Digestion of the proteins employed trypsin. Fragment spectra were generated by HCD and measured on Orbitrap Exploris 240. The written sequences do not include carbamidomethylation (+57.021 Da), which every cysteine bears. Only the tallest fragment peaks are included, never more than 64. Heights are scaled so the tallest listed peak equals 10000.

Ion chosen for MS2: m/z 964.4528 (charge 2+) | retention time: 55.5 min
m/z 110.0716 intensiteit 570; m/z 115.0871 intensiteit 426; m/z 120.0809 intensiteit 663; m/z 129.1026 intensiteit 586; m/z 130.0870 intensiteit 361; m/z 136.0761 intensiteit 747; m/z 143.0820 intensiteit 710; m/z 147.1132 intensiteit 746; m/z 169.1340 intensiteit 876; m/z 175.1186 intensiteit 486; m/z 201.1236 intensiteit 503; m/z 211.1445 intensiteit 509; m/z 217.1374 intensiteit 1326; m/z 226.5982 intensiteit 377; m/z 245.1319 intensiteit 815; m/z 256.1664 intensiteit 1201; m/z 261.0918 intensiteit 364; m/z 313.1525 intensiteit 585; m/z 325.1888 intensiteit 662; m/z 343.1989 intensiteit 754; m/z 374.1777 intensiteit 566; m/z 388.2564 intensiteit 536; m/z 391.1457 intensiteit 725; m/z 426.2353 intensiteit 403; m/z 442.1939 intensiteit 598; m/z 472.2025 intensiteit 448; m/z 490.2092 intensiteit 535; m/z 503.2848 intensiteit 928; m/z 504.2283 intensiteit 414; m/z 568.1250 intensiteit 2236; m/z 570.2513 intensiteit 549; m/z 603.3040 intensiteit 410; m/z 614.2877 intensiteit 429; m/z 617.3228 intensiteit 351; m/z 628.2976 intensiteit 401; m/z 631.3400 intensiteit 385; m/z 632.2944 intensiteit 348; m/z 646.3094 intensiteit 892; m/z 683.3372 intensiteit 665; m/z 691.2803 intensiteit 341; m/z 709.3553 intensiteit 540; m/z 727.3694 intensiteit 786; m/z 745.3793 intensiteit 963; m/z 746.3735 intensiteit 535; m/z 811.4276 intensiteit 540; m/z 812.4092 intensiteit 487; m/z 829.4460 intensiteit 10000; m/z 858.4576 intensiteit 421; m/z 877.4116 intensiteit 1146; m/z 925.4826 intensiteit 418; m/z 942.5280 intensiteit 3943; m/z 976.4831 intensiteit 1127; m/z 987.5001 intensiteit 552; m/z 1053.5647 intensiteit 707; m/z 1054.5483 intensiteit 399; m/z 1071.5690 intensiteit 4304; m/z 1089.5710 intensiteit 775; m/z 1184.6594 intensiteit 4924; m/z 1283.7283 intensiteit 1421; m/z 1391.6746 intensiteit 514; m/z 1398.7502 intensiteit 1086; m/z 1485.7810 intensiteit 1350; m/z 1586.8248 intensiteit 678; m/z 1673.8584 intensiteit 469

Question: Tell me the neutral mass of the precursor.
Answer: It is 1926.891 Da, since (m/z − 1.00728) × 2 gives that value.

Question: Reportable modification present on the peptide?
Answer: None.

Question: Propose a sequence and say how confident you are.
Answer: LMEYGNMLVMEQENVK (0.99)

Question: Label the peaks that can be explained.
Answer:
m/z 147.1132: y1
m/z 617.3228: y5
m/z 746.3735: y6
m/z 877.4116: y7
m/z 976.4831: y8
m/z 1089.5710: y9
m/z 1391.6746: y12
m/z 245.1319: b2
m/z 374.1777: b3
m/z 129.1026: y1-18
m/z 130.0870: y1-17
m/z 343.1989: y3-17
m/z 1071.5690: y9-18
m/z 691.2803: b6-17
m/z 217.1374: a2
m/z 136.0761: imm. Y
Probable co-eluting peptide: AALSTSDVIELPTQDQLK (2+), giving b2 143.0820, b3 256.1664, y3 388.2564, y4 503.2848, b7 646.3094, b8 745.3793, y7 829.4460, b9 858.4576, y8 942.5280, b10 987.5001, y10 1184.6594, y11 1283.7283, y12 1398.7502, y13 1485.7810